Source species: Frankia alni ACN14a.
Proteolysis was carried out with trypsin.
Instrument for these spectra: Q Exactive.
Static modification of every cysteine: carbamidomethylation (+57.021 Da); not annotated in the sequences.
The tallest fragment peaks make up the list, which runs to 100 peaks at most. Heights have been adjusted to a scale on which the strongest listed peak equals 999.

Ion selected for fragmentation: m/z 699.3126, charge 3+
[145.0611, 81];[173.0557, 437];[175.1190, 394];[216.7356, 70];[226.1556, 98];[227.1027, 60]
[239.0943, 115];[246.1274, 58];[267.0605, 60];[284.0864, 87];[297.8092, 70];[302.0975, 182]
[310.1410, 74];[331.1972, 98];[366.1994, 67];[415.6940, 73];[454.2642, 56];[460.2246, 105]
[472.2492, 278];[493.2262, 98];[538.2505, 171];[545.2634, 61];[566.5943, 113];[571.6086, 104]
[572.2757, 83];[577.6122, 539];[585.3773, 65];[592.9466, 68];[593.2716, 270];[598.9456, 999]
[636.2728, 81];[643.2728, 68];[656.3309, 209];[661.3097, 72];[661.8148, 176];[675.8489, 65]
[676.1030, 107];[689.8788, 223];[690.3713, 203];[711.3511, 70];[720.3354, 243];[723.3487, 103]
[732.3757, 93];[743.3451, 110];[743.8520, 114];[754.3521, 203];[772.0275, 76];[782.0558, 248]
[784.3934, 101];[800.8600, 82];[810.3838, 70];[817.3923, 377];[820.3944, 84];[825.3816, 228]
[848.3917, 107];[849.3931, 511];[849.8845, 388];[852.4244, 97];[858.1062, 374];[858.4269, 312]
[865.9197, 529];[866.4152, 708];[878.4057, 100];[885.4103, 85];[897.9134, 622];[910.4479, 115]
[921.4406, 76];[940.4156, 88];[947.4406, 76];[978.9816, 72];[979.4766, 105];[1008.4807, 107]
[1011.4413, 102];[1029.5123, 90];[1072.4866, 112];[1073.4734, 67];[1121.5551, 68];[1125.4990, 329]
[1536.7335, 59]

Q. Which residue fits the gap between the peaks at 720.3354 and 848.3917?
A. Taking the difference yields 128.0563, in agreement with glutamine (Q), residue mass 128.0586.

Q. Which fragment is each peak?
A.
  598.9456 y15^3
  866.4152 y15-CH4SO^2 isotope
  897.9134 y15^2
  865.9197 y15-CH4SO^2
  849.3931 y14^2
  173.0557 b2
  175.1190 y1
  817.3923 y14-CH4SO^2
  472.2492 y4
  720.3354 y6
  656.3309 y6-CH4SO
  302.0975 b3
  661.8148 y11^2
  743.8520 y12^2 isotope
  1072.4866 y9
  743.3451 y12^2
  848.3917 y7
  1008.4807 y9-CH4SO
  723.3487 PPDYHL internal
  784.3934 y7-CH4SO
  493.2262 y8^2
  284.0864 b3-H2O
  800.8600 y13^2
  145.0611 a2
  310.1410 y5^2
  415.6940 y7-H2O^2
  711.3511 y12-CH4SO^2

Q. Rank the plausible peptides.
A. DGEPPDYHLSHQTM[+15.9949]PAER (confidence 99%)